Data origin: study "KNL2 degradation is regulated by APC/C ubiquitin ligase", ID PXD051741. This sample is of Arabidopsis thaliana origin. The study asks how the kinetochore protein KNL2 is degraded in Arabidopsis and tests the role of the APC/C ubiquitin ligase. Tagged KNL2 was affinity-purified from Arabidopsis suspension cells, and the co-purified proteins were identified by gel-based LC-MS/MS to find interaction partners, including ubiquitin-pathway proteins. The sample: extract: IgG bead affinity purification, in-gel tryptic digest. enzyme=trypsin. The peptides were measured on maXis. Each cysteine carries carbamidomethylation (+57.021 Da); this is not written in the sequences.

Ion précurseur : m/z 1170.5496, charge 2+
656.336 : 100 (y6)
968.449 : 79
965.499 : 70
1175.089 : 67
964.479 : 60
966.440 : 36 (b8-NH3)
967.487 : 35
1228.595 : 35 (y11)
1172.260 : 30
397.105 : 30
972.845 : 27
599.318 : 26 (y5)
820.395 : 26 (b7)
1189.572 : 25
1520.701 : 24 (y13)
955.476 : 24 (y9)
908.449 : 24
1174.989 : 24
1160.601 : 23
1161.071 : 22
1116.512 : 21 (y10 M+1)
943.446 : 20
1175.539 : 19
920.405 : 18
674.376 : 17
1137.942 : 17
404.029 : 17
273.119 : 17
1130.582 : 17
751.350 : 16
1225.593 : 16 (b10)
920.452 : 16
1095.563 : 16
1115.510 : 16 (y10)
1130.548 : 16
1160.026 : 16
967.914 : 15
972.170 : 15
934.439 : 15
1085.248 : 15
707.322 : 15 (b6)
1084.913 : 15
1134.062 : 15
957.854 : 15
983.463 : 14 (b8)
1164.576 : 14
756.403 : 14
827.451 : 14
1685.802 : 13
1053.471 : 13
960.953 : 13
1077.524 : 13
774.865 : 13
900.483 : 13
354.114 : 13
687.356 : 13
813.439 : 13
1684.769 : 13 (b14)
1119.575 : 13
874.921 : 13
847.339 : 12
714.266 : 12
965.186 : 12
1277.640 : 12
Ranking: {"YMVANQLYELCEAVGPEPTR": "90%"}
Modified residues: only the fixed ones | Molecular formula: C102H158N26O33S2 | Mass error: -3.4 ppm | Cleavages seen: 8 of 19 | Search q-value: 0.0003 | Observed mass: 2339.085 Da | Order not fixed by the main ion series: Y1-Q6, E12-V14, P16-R20